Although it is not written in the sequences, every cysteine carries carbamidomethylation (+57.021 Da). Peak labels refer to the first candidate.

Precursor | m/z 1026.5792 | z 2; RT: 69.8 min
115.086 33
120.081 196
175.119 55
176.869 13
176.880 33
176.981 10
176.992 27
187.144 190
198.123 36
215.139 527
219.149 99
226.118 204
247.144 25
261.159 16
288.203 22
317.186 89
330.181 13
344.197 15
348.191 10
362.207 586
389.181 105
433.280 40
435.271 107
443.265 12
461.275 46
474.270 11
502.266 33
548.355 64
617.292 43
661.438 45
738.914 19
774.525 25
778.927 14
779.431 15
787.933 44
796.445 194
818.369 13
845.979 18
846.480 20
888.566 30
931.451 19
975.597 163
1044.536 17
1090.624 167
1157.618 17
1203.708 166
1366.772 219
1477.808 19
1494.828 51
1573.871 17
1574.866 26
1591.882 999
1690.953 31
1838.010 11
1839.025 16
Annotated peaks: {"175.119": "y1", "288.203": "y2", "435.271": "y3", "548.355": "y4", "661.438": "y5", "774.525": "y6", "888.566": "y7", "975.597": "y8", "1090.624": "y9", "1203.708": "y10", "1366.772": "y11", "1494.828": "y12", "1591.882": "y13", "796.445": "y13++", "1690.953": "y14", "845.979": "y14++", "1838.010": "y15", "215.139": "b2", "362.207": "b3", "461.275": "b4", "1477.808": "y12-NH3", "738.914": "y12-H2O++", "1573.871": "y13-H2O", "1574.866": "y13-NH3", "787.933": "y13-NH3++", "344.197": "b3-H2O", "443.265": "b4-H2O", "187.144": "a2", "433.280": "a4", "198.123": "internal PQ-CO", "219.149": "internal FV-CO", "226.118": "internal PQ", "247.144": "internal FV", "261.159": "internal LF", "389.181": "internal PQY", "502.266": "internal PQYL", "617.292": "internal PQYLD", "120.081": "immonium F", "846.480": "y14++ isotope", "1839.025": "y15 isotope"}
Possible peptides:
  TLFVPQYLDSNLLIFIR	99%
Modified residues: none | Elemental formula: C99H154N22O25 | Mass error: -0.8 ppm | Matched intensity: 93% | Bond coverage: 15 of 16 | Observed mass: 2051.144 Da

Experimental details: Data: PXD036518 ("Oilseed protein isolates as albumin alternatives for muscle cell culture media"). Experimental condition: organism: Brassica napus; material: rapeseed protein isolate; extract: alkaline extraction, acid precipitation, soluble at pH 7.2, ultrafiltration 3 kDa. Digestion of the proteins employed trypsin. Instrument = Orbitrap Exploris 480; fragmentation = HCD.